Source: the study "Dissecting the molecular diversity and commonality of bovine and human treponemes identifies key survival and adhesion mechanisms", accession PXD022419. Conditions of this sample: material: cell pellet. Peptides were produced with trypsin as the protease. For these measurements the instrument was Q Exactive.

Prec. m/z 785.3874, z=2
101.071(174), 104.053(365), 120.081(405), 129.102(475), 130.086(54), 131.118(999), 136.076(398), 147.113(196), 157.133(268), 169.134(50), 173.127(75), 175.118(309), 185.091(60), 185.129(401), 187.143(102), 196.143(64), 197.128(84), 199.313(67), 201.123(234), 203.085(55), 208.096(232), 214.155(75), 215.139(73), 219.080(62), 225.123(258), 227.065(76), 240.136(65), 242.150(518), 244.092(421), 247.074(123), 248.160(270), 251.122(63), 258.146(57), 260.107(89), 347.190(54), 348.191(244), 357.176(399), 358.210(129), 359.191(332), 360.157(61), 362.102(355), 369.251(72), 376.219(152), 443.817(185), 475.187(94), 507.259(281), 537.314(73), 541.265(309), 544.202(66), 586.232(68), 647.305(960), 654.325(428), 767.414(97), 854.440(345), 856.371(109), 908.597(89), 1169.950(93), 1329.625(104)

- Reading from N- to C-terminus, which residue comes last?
  K (lysine).

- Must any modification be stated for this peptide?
  None.

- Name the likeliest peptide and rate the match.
  LQDMDISIFMQTK
P(correct): 99%

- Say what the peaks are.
  242.150 -> b2; 129.102 -> y1-H2O; 654.325 -> y5; 120.081 -> immonium F; 357.176 -> b3; 104.053 -> immonium M; 362.102 -> int DMD; 854.440 -> y7; 359.191 -> y3-NH3; 507.259 -> y4; 248.160 -> y2; 225.123 -> b2-NH3; 348.191 -> int SIF; 147.113 -> y1; 101.071 -> immonium Q; 376.219 -> y3; 358.210 -> y3-H2O; 767.414 -> y6; 475.187 -> int DMDI; 214.155 -> a2; 360.157 -> int MDI; 130.086 -> y1-NH3

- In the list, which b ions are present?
  b2 and b3.

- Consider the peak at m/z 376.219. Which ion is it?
  m/z 376.219 is y3: the last 3 residues (QTK), charge 1+.

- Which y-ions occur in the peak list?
  y1, y2, y3, y4, y5, y6 and y7.